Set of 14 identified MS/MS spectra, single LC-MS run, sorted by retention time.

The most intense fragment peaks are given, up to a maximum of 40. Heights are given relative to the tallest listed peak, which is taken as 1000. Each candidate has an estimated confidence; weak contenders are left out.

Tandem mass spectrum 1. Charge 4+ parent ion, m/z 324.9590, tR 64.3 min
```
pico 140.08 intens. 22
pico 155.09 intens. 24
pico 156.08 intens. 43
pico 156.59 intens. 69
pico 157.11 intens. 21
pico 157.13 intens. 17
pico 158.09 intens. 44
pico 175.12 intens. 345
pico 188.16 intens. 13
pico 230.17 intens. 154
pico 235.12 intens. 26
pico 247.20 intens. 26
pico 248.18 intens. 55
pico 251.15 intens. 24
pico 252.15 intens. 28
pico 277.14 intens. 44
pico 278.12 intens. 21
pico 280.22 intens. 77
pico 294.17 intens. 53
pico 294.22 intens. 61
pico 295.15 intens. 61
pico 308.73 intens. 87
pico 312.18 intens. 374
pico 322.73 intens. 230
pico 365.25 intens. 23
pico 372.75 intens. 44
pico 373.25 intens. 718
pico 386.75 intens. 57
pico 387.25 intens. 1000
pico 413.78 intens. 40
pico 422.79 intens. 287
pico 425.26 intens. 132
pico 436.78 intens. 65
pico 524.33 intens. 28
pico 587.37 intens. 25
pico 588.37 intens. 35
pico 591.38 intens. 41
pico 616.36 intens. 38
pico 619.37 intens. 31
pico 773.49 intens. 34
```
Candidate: [TMT6plex]-K[TMT6plex]GEVIHR
Match confidence: secure, 99%
Calculated mass: 1295.8079 Da | Cleavages seen: 6 of 6
Peak identities: {"156.59": "y(2)^2", "157.11": "y(1)-H2O", "158.09": "y(1)-NH3", "175.12": "y(1)", "230.17": "tag ion", "251.15": "int. IH", "294.17": "y(2)-H2O", "294.22": "b(1)^2", "295.15": "y(2)-NH3", "312.18": "y(2)", "322.73": "b(2)^2", "387.25": "b(3)^2", "425.26": "y(3)", "436.78": "b(4)^2", "524.33": "y(4)", "773.49": "b(3)"}

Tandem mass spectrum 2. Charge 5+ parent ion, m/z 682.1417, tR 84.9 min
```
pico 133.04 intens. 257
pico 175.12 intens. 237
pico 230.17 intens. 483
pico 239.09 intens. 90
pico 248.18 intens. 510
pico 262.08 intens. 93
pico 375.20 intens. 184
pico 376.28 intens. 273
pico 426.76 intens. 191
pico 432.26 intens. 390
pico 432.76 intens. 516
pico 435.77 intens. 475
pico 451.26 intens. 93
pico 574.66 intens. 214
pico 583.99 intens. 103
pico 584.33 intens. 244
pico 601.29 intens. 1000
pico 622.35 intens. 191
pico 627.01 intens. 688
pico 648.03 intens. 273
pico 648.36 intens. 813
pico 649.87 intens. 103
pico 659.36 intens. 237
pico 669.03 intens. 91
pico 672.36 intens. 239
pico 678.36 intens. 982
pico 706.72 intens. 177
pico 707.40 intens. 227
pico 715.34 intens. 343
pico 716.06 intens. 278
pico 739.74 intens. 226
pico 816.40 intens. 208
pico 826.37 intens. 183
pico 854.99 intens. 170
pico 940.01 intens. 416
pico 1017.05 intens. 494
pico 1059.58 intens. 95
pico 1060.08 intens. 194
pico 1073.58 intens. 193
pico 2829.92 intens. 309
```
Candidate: [TMT6plex]-LK[TMT6plex]PEGQREHSEEPGIC[Carbamidomethyl]EEQNPEAER
Match confidence: probable, 90%
Calculated mass: 3405.6625 Da | Cleavages seen: 9 of 24
Peak identities: {"133.04": "imm. C(cam)", "175.12": "y(1)", "230.17": "tag ion", "375.20": "y(3)", "583.99": "b(11)^3", "601.29": "y(5)", "627.01": "b(12)^3", "659.36": "b(13)^3", "678.36": "b(14)^3", "715.34": "y(6)", "716.06": "b(15)^3", "826.37": "y(7)-NH3", "940.01": "b(12)^2", "1017.05": "b(14)^2", "1073.58": "b(15)^2"}

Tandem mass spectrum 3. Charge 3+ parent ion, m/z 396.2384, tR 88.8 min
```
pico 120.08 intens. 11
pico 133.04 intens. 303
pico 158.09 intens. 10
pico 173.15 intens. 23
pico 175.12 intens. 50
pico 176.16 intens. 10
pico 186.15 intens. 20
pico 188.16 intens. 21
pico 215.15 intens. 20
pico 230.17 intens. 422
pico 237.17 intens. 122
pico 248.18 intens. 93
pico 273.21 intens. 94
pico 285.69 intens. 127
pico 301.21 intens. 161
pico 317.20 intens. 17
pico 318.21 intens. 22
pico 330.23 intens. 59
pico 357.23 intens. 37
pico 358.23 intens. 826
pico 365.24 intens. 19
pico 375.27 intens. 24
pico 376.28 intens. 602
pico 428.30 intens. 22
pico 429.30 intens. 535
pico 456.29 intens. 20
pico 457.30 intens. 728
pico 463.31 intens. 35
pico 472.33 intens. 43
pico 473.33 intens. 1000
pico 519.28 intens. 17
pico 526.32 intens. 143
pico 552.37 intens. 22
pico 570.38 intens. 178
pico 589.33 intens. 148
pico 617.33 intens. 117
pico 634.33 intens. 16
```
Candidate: [TMT6plex]-AGVC[Carbamidomethyl]PPK[TMT6plex]
Match confidence: secure, 99%
Calculated mass: 1185.6946 Da | Cleavages seen: 6 of 6
Peak identities: {"133.04": "imm. C(cam)", "230.17": "tag ion", "237.17": "y(2)^2", "273.21": "a(1)", "285.69": "y(3)^2", "301.21": "b(1)", "330.23": "a(2)", "358.23": "b(2)", "376.28": "y(1)", "429.30": "a(3)", "457.30": "b(3)", "473.33": "y(2)", "552.37": "y(3)-H2O", "570.38": "y(3)", "589.33": "a(4)", "617.33": "b(4)"}

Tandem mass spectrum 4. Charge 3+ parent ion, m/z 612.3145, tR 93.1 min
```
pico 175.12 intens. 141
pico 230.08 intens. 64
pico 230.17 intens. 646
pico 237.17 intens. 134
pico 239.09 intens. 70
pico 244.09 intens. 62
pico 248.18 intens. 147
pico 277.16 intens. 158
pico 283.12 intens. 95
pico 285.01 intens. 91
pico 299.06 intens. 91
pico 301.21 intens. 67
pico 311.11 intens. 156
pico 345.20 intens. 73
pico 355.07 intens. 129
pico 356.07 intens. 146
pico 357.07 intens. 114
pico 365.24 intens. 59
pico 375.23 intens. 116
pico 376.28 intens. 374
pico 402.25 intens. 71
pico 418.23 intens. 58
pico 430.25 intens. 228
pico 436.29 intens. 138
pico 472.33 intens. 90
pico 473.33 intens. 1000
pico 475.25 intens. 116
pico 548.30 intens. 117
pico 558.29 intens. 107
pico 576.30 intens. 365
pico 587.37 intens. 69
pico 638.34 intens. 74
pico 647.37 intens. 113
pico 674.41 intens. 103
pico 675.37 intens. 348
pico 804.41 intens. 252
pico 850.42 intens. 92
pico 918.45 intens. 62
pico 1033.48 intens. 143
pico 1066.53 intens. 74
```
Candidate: [TMT6plex]-GMGTVEGGDQSNPK[TMT6plex]
Match confidence: secure, 99%
Calculated mass: 1833.9297 Da | Cleavages seen: 11 of 13
Peak identities: {"230.08": "int. GGD", "230.17": "tag ion", "237.17": "y(2)^2", "244.09": "int. DQ", "376.28": "y(1)", "418.23": "b(2)", "473.33": "y(2)", "475.25": "b(3)", "548.30": "a(4)", "558.29": "b(4)-H2O", "576.30": "b(4)", "587.37": "y(3)", "647.37": "a(5)", "674.41": "y(4)", "675.37": "b(5)", "804.41": "b(6)", "918.45": "b(8)", "1033.48": "b(9)"}

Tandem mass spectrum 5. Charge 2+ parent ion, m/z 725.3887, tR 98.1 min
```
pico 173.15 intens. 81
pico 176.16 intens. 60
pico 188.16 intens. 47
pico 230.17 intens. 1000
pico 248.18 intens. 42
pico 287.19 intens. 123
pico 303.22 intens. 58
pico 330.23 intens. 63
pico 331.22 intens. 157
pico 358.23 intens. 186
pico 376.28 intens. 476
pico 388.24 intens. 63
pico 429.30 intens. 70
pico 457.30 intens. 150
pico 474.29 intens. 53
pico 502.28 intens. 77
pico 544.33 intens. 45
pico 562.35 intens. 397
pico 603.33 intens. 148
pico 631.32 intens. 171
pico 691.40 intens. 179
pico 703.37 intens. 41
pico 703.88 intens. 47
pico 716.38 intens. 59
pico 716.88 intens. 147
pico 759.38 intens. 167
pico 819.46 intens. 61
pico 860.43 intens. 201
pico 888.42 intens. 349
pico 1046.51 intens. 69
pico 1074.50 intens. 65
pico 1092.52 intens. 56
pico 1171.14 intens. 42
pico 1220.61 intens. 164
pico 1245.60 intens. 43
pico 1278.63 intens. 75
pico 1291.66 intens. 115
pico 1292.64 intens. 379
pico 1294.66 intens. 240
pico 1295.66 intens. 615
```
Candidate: [TMT6plex]-TGNEQEWK[TMT6plex]
Match confidence: secure, 99%
Calculated mass: 1448.7665 Da | Cleavages seen: 7 of 7
Peak identities: {"230.17": "tag ion", "303.22": "a(1)", "331.22": "b(1)", "376.28": "y(1)", "388.24": "b(2)", "474.29": "a(3)", "502.28": "b(3)", "562.35": "y(2)", "603.33": "a(4)", "631.32": "b(4)", "691.40": "y(3)", "716.38": "precursor-H2O^2", "716.88": "precursor-NH3^2", "759.38": "b(5)", "819.46": "y(4)", "860.43": "a(6)", "888.42": "b(6)", "1046.51": "a(7)", "1074.50": "b(7)"}

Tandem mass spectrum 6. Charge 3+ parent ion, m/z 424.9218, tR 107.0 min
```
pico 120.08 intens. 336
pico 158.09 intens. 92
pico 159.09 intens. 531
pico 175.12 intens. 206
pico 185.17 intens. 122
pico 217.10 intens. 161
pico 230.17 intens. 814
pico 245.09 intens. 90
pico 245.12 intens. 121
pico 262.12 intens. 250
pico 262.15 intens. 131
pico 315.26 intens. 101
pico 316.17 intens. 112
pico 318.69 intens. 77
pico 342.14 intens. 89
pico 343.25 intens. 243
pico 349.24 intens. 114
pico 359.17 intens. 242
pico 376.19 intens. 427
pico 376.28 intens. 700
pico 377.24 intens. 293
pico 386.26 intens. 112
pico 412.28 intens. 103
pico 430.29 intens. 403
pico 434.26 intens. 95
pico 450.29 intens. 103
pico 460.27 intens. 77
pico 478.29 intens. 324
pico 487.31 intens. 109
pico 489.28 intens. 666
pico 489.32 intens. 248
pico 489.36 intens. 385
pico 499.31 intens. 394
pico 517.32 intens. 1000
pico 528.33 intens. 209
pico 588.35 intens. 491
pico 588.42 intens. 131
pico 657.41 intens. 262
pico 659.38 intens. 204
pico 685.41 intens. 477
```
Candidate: [TMT6plex]-LSSPAVINSR
Match confidence: secure, 99%
Calculated mass: 1271.7400 Da | Cleavages seen: 9 of 9
Peak identities: {"158.09": "y(1)-NH3", "175.12": "y(1)", "230.17": "tag ion", "245.12": "y(2)-NH3", "262.15": "y(2)", "315.26": "a(1)", "343.25": "b(1)", "359.17": "y(3)-NH3", "376.19": "y(3)", "412.28": "b(2)-H2O", "430.29": "b(2)", "489.28": "y(4)", "489.32": "a(3)", "499.31": "b(3)-H2O", "517.32": "b(3)", "588.35": "y(5)", "657.41": "a(5)", "659.38": "y(6)", "685.41": "b(5)"}

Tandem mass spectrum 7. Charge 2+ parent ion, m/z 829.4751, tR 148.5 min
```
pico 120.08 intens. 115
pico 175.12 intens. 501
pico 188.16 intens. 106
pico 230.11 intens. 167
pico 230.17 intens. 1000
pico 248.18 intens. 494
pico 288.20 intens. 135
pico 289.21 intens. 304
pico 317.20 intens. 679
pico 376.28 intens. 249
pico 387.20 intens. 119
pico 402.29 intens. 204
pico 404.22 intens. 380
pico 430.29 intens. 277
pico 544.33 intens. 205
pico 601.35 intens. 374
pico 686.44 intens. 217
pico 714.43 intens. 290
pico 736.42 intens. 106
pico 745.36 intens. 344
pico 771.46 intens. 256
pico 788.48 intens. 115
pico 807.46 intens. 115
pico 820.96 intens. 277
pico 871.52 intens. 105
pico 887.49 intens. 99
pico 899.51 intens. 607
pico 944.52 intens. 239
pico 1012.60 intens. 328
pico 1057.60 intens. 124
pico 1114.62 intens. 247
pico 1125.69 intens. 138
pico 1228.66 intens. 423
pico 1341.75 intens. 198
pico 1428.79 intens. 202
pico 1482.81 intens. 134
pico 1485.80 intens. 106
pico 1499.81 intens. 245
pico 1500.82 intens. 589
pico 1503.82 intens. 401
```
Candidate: [TMT6plex]-SINGLGQILETQR
Match confidence: secure, 99%
Calculated mass: 1656.9362 Da | Cleavages seen: 11 of 12
Peak identities: {"175.12": "y(1)", "230.11": "int. TQ", "230.17": "tag ion", "289.21": "a(1)", "317.20": "b(1)", "387.20": "y(3)-NH3", "402.29": "a(2)", "404.22": "y(3)", "430.29": "b(2)", "544.33": "b(3)", "601.35": "b(4)", "686.44": "a(5)", "714.43": "b(5)", "771.46": "b(6)", "820.96": "precursor-NH3^2", "871.52": "a(7)", "887.49": "y(7)", "899.51": "b(7)", "944.52": "y(8)", "1012.60": "b(8)", "1057.60": "y(9)", "1114.62": "y(10)", "1125.69": "b(9)", "1228.66": "y(11)", "1341.75": "y(12)"}

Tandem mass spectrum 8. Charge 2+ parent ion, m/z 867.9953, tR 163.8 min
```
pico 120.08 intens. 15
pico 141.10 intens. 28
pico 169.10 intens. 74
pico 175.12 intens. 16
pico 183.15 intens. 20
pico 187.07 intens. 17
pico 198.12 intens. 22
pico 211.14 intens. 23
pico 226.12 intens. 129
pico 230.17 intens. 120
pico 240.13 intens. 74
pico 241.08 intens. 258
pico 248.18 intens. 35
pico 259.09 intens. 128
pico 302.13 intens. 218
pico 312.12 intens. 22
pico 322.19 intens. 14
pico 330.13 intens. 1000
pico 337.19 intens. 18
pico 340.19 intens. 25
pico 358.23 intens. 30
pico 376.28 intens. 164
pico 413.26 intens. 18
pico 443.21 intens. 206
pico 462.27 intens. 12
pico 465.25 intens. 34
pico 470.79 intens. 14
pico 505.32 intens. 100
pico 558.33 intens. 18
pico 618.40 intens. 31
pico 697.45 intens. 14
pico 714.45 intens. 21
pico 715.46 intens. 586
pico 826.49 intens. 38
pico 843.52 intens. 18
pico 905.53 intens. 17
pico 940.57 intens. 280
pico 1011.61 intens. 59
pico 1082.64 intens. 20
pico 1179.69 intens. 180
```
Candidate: [Acetyl]-TDALLPAAPQPLEK[TMT6plex]
Match confidence: secure, 99%
Calculated mass: 1733.9766 Da | Cleavages seen: 12 of 13
Peak identities: {"141.10": "int. PA-CO", "169.10": "int. PA", "183.15": "int. LP-CO", "187.07": "int. DA", "198.12": "int. PQ-CO", "211.14": "int. LP", "226.12": "int. PQ", "230.17": "tag ion", "240.13": "int. PAA", "241.08": "b(2)-H2O", "259.09": "b(2)", "302.13": "a(3)", "312.12": "b(3)-H2O", "330.13": "b(3)", "337.19": "int. PAAP", "340.19": "int. PLE", "376.28": "y(1)", "443.21": "b(4)", "465.25": "int. PAAPQ", "505.32": "y(2)", "618.40": "y(3)", "697.45": "y(4)-H2O", "715.46": "y(4)", "826.49": "y(5)-NH3", "843.52": "y(5)", "940.57": "y(6)", "1011.61": "y(7)", "1082.64": "y(8)", "1179.69": "y(9)"}

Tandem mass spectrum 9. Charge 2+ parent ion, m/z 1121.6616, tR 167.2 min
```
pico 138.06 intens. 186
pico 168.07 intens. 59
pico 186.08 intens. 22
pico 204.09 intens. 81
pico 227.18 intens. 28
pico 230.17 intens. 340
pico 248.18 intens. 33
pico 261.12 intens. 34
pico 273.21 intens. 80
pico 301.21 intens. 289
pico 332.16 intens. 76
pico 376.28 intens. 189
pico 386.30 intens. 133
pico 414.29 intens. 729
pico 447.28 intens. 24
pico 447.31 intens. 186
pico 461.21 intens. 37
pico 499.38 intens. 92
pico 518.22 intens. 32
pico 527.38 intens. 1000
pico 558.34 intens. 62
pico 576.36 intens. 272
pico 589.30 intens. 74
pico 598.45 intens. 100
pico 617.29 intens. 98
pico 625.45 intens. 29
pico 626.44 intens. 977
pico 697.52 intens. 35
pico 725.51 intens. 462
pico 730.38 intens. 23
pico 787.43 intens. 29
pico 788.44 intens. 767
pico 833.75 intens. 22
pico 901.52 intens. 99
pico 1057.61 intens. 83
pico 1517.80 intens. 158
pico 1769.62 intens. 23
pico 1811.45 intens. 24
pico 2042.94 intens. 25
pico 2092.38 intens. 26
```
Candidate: [TMT6plex]-ALIVVPYAEGVIPDEAK[TMT6plex]
Match confidence: secure, 99%
Calculated mass: 2241.3026 Da | Cleavages seen: 11 of 16
Peak identities: {"227.18": "int. LI", "230.17": "tag ion", "261.12": "int. PY", "273.21": "a(1)", "301.21": "b(1)", "332.16": "int. PYA", "376.28": "y(1)", "386.30": "a(2)", "414.29": "b(2)", "447.31": "y(2)", "461.21": "int. PYAE", "499.38": "a(3)", "518.22": "int. PYAEG", "527.38": "b(3)", "558.34": "y(3)-H2O", "576.36": "y(3)", "598.45": "a(4)", "617.29": "int. PYAEGV", "626.44": "b(4)", "697.52": "a(5)", "725.51": "b(5)", "788.44": "y(5)", "901.52": "y(6)", "1057.61": "y(8)", "1517.80": "y(12)"}

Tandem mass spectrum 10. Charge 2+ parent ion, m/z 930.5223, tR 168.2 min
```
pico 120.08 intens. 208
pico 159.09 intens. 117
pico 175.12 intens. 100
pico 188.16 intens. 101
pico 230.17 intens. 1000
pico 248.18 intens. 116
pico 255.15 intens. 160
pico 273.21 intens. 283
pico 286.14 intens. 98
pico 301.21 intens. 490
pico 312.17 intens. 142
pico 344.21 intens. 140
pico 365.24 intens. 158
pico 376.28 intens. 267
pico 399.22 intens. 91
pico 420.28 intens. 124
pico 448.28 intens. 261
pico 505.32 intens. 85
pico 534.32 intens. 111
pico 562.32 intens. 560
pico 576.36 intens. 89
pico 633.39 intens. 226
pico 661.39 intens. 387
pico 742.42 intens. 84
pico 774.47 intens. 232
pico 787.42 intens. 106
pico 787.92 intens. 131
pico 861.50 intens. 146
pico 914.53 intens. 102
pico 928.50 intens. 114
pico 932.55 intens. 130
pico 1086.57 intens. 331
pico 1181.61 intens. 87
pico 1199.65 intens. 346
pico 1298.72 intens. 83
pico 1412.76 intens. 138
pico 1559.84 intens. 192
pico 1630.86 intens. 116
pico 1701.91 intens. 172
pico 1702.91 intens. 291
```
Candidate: [TMT6plex]-AFNVISAWTLQAGPR
Match confidence: secure, 99%
Calculated mass: 1859.0257 Da | Cleavages seen: 9 of 14
Peak identities: {"120.08": "imm. F", "159.09": "imm. W", "175.12": "y(1)", "230.17": "tag ion", "255.15": "y(2)-NH3", "273.21": "a(1)", "301.21": "b(1)", "312.17": "y(3)-NH3", "420.28": "a(2)", "448.28": "b(2)", "534.32": "a(3)", "562.32": "b(3)", "633.39": "a(4)", "661.39": "b(4)", "742.42": "y(7)", "774.47": "b(5)", "861.50": "b(6)", "914.53": "b(7)-H2O", "928.50": "y(8)", "932.55": "b(7)", "1086.57": "y(10)", "1199.65": "y(11)", "1298.72": "y(12)", "1412.76": "y(13)", "1559.84": "y(14)"}

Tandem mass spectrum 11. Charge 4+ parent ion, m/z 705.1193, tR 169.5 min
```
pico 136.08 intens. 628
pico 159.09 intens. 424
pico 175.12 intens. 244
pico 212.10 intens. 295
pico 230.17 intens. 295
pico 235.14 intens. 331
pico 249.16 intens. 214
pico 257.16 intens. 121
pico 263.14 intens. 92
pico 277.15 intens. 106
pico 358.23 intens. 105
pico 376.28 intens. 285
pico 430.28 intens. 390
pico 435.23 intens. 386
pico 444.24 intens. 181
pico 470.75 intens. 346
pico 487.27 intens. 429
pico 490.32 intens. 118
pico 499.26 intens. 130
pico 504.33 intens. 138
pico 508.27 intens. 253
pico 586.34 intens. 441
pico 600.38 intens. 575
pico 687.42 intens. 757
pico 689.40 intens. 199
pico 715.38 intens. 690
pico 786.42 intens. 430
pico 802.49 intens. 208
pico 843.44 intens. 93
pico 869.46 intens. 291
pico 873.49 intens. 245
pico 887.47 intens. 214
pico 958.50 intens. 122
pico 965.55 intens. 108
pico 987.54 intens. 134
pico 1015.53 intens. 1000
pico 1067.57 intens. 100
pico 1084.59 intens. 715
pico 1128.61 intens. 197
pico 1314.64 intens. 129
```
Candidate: [TMT6plex]-QEVEATAGLLYVDDPNWSGIGVVR
Match confidence: secure, 99%
Calculated mass: 2816.4548 Da | Cleavages seen: 17 of 23
Peak identities: {"136.08": "imm. Y", "159.09": "imm. W", "175.12": "y(1)", "212.10": "int. PN", "230.17": "tag ion", "235.14": "int. YV-CO", "249.16": "int. LY-CO", "257.16": "y(2)-NH3", "263.14": "int. YV", "277.15": "int. LY", "358.23": "b(1)", "430.28": "y(4)", "487.27": "b(2)", "586.34": "b(3)", "600.38": "y(6)", "687.42": "y(7)", "715.38": "b(4)", "786.42": "b(5)", "869.46": "b(6)-H2O", "873.49": "y(8)", "887.47": "b(6)", "958.50": "b(7)", "987.54": "y(9)", "1015.53": "b(8)", "1067.57": "y(10)-NH3", "1084.59": "y(10)", "1128.61": "b(9)", "1314.64": "y(12)"}

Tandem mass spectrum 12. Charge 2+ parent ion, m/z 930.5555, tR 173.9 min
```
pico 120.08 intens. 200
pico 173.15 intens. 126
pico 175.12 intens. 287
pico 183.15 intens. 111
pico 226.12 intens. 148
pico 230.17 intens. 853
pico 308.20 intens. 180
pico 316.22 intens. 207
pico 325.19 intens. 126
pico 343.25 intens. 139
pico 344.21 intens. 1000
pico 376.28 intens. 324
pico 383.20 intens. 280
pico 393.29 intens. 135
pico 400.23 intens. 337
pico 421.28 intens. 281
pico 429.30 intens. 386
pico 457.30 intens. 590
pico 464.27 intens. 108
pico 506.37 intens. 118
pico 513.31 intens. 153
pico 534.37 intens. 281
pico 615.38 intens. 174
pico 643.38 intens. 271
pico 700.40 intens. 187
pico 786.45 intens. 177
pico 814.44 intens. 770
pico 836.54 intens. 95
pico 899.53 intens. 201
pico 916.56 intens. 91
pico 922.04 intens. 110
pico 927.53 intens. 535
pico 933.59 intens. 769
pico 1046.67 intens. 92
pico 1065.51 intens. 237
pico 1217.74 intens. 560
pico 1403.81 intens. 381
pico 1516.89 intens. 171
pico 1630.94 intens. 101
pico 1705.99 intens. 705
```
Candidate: [TMT6plex]-NLWGNLPPLLLPQR
Match confidence: secure, 99%
Calculated mass: 1859.0984 Da | Cleavages seen: 10 of 13
Peak identities: {"175.12": "y(1)", "226.12": "int. PQ", "230.17": "tag ion", "308.20": "int. LPP", "316.22": "a(1)", "325.19": "int. NLP", "344.21": "b(1)", "383.20": "y(3)-NH3", "400.23": "y(3)", "421.28": "int. LPPL", "429.30": "a(2)", "457.30": "b(2)", "513.31": "y(4)", "534.37": "int. PPLLL", "615.38": "a(3)", "643.38": "b(3)", "700.40": "b(4)", "786.45": "a(5)", "814.44": "b(5)", "836.54": "y(7)", "899.53": "a(6)", "916.56": "y(8)-NH3", "922.04": "precursor-NH3^2", "927.53": "b(6)", "933.59": "y(8)", "1046.67": "y(9)", "1217.74": "y(11)", "1403.81": "y(12)", "1516.89": "y(13)"}

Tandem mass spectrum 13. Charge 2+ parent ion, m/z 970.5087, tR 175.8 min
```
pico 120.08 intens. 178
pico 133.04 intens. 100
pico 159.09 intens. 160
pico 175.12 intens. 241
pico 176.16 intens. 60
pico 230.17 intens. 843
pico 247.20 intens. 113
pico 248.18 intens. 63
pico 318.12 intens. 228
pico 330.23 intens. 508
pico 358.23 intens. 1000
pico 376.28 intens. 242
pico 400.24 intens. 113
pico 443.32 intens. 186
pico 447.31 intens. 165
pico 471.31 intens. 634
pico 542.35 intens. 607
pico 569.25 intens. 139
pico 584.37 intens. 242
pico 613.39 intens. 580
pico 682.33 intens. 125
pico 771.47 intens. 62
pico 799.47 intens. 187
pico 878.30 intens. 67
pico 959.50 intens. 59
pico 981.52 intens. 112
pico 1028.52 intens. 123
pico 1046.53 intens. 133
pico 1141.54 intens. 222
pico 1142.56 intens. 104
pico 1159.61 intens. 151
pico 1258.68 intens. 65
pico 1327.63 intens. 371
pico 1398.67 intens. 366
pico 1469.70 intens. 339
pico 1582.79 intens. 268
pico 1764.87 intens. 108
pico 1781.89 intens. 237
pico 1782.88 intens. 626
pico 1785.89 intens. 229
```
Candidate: [TMT6plex]-QLAAWC[Carbamidomethyl]SLVLSFC[Carbamidomethyl]R
Match confidence: secure, 99%
Calculated mass: 1939.0011 Da | Cleavages seen: 11 of 13
Peak identities: {"120.08": "imm. F", "133.04": "imm. C(cam)", "159.09": "imm. W", "175.12": "y(1)", "230.17": "tag ion", "318.12": "y(2)-NH3", "330.23": "a(1)", "358.23": "b(1)", "443.32": "a(2)", "471.31": "b(2)", "542.35": "b(3)", "569.25": "y(4)", "613.39": "b(4)", "682.33": "y(5)", "771.47": "a(5)", "799.47": "b(5)", "959.50": "b(6)", "981.52": "y(8)", "1028.52": "b(7)-H2O", "1046.53": "b(7)", "1159.61": "b(8)", "1258.68": "b(9)", "1327.63": "y(10)", "1398.67": "y(11)", "1469.70": "y(12)", "1582.79": "y(13)"}

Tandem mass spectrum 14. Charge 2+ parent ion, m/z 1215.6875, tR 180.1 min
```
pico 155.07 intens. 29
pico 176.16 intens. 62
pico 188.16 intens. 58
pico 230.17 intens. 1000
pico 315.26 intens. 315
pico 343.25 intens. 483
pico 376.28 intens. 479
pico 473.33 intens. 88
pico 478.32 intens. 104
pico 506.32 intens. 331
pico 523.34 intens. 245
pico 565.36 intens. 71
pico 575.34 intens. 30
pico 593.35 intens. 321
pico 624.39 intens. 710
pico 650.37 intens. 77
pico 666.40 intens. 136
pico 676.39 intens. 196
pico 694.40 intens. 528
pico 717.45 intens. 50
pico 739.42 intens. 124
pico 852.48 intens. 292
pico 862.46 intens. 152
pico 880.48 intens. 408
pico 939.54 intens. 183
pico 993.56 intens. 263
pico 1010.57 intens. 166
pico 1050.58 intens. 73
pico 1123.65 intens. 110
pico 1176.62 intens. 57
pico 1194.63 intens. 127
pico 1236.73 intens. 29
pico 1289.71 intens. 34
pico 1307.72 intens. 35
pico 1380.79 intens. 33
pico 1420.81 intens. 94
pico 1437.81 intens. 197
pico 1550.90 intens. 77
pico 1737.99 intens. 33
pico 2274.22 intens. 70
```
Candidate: [TMT6plex]-LYSTWIGGSILASLDTFK[TMT6plex]
Match confidence: secure, 99%
Calculated mass: 2429.3612 Da | Cleavages seen: 15 of 17
Peak identities: {"230.17": "tag ion", "315.26": "a(1)", "343.25": "b(1)", "376.28": "y(1)", "478.32": "a(2)", "506.32": "b(2)", "523.34": "y(2)", "565.36": "a(3)", "575.34": "b(3)-H2O", "593.35": "b(3)", "624.39": "y(3)", "666.40": "a(4)", "676.39": "b(4)-H2O", "694.40": "b(4)", "739.42": "y(4)", "852.48": "a(5)", "862.46": "b(5)-H2O", "880.48": "b(5)", "939.54": "y(6)", "993.56": "b(6)", "1010.57": "y(7)", "1050.58": "b(7)", "1123.65": "y(8)", "1176.62": "b(9)-H2O", "1194.63": "b(9)", "1236.73": "y(9)", "1289.71": "b(10)-H2O", "1307.72": "b(10)", "1380.79": "y(11)", "1420.81": "b(11)", "1437.81": "y(12)", "1550.90": "y(13)"}

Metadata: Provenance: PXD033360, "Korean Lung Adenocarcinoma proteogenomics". The specimen is from Homo sapiens. Recorded for this sample: material: lung tissue; clinical group: never-smoker lung adenocarcinoma without EGFR or ALK alteration; extract: tryptic peptides, high-pH reversed-phase fraction, global proteome; fraction: 6. Proteolysis was carried out with trypsin. Spectra were recorded on Q Exactive using HCD fragmentation.